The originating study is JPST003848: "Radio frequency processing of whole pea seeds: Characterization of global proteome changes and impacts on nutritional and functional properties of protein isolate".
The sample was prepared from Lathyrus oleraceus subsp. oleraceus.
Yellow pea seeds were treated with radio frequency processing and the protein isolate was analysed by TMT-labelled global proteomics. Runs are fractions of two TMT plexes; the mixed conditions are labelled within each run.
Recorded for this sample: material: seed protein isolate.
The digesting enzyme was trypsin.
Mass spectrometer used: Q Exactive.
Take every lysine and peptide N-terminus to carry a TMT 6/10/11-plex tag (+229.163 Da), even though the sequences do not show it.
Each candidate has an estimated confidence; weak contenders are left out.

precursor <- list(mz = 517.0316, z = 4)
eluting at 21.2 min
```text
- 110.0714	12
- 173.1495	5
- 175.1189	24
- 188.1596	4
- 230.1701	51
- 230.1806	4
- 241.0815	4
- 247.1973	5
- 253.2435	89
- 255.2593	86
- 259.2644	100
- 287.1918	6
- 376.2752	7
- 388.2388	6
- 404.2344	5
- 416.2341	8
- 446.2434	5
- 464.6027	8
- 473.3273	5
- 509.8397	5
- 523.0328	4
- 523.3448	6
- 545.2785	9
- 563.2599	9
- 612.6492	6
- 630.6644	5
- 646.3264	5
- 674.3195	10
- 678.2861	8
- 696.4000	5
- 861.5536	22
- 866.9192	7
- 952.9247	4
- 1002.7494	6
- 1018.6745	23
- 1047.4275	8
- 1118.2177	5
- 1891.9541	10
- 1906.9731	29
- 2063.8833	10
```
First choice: GEEEEEDKKER, probability 99%
Mass error: +1.4 ppm | Matched intensity: 27% | Bonds covered: 6 of 10 | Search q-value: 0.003 | Observed mass: 2064.097 Da
Peak assignments:
```text
- 110.0714	12 (?)
- 173.1495	5 (?)
- 175.1189	24 (y1)
- 188.1596	4 (?)
- 230.1701	51 (tag ion)
- 230.1806	4 (?)
- 241.0815	4 (?)
- 247.1973	5 (?)
- 253.2435	89 (?)
- 255.2593	86 (?)
- 259.2644	100 (?)
- 287.1918	6 (b1)
- 376.2752	7 (?)
- 388.2388	6 (a2)
- 404.2344	5 (?)
- 416.2341	8 (b2)
- 446.2434	5 (?)
- 464.6027	8 (y7^3)
- 473.3273	5 (?)
- 509.8397	5 (y4^2)
- 523.0328	4 (?)
- 523.3448	6 (?)
- 545.2785	9 (b3)
- 563.2599	9 (?)
- 612.6492	6 (?)
- 630.6644	5 (?)
- 646.3264	5 (a4)
- 674.3195	10 (b4)
- 678.2861	8 (?)
- 696.4000	5 (y7^2)
- 861.5536	22 (?)
- 866.9192	7 (?)
- 952.9247	4 (?)
- 1002.7494	6 (?)
- 1018.6745	23 (y4)
- 1047.4275	8 (b7)
- 1118.2177	5 (?)
- 1891.9541	10 (?)
- 1906.9731	29 (?)
- 2063.8833	10 (?)
```